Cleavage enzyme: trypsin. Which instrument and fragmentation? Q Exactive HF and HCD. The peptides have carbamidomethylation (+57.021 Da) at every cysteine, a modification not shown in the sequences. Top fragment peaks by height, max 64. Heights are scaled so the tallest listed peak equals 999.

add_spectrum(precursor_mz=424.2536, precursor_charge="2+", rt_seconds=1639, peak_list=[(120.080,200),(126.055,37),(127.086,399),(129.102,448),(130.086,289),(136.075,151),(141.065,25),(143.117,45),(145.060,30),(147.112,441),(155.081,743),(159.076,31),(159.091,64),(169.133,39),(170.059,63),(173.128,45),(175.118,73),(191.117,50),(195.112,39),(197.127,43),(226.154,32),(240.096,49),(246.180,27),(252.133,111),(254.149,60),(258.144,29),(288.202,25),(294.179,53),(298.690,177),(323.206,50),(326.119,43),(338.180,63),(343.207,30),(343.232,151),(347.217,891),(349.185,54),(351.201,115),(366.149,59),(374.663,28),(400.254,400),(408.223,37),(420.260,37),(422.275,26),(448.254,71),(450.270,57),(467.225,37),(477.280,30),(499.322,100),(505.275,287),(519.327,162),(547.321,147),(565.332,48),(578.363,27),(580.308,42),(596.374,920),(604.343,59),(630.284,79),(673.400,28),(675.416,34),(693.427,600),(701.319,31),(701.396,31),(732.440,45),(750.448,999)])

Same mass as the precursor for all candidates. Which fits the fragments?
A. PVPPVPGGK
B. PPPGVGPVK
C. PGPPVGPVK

Option: C; peptide: PGPPVGPVK.

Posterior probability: 0.99
Peak labels: a2 127.086, y1-18 129.102, y1-17 130.086, y1 147.112, b2 155.081, PV-28 internal 169.133, PP internal 195.112, PV internal 197.127, y2 246.180, b3 252.133, PVG internal 254.149, PPV internal 294.179, y6^2 298.690, y3 343.232, y7^2 347.217, b4 349.185, GPPV internal 351.201, y4 400.254, a5 420.260, b5 448.254, PVGPV internal 450.270, a6 477.280, y5 499.322, b6 505.275, PPVGPV internal 547.321, y6 596.374, a8 673.400, y7 693.427, b8 701.396, y8 750.448